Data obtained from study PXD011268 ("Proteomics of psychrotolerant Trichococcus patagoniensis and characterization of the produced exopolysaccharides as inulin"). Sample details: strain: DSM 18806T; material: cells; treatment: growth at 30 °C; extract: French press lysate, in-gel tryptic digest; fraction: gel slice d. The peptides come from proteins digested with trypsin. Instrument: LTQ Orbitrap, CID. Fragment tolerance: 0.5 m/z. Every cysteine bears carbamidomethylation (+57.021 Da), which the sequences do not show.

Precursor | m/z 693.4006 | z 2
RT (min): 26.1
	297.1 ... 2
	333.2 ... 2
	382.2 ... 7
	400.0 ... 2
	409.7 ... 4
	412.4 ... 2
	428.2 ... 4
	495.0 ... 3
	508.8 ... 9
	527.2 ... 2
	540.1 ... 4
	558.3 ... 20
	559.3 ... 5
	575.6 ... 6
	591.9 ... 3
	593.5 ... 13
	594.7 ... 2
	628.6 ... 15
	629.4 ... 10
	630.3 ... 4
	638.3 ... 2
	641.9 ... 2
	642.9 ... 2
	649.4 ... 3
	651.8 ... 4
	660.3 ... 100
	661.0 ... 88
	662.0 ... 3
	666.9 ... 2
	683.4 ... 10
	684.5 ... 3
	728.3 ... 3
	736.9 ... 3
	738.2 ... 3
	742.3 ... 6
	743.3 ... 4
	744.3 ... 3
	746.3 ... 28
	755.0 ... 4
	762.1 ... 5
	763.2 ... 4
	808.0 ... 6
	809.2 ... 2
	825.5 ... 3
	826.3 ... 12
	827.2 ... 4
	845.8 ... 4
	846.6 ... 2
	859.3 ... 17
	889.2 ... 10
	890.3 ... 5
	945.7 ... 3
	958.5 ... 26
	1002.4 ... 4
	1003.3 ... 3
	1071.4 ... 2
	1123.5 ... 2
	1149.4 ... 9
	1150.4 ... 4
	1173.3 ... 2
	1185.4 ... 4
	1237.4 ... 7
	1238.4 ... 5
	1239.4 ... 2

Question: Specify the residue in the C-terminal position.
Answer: That is lysine (K).

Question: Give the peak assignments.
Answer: 649.4 y6 | 746.3 y7 +P | 859.3 y8 +L | 958.5 y9 +V | 593.5 y12^2+ +GGI | 428.2 b5 | 527.2 b6 +V | 728.3 y7-H2O | 297.1 b4-H2O

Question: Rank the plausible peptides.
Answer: SIGGIVLPSSAKEK
ID confidence: secure, 99%
Close rivals: none in contention

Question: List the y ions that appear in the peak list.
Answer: y6, y7, y8, y9 and y12.

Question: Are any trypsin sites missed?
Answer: Count: 1. Location: after K12.